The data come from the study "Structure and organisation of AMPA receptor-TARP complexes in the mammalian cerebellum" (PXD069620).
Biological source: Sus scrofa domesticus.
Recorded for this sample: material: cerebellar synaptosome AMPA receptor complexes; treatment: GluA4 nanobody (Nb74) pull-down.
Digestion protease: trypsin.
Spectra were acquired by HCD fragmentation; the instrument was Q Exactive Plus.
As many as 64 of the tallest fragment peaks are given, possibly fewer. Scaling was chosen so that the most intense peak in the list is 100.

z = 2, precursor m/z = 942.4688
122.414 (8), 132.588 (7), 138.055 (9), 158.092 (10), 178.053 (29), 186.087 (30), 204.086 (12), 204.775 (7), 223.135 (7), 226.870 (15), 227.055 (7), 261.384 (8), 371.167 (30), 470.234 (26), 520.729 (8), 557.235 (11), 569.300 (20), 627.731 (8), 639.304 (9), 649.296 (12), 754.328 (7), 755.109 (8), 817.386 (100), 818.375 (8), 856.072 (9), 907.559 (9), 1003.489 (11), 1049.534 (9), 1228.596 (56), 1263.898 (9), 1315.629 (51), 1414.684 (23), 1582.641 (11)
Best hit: NAGQVVSPQSVPAC[+57.0215]VENK (confidence 90%)
Modifications: carbamidomethylation on C14
Calculated mass: 1882.9207 Da
Matched intensity: 64%
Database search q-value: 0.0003
Order not fixed by the main ion series: N1-A2, G3-Q4, P8-Q9, S10-V11, P12-A13, C14-K18
Peak assignments: 158.09 -> a2 | 186.09 -> b2 | 371.17 -> b4 | 470.23 -> b5 | 557.24 -> int(PAC[+57.0215]VE) | 569.30 -> b6 | 639.30 -> b7-NH3 | 649.30 -> y5 | 817.39 -> y7 | 1003.49 -> y9 | 1049.53 -> b11-H2O | 1228.60 -> y11 | 1315.63 -> y12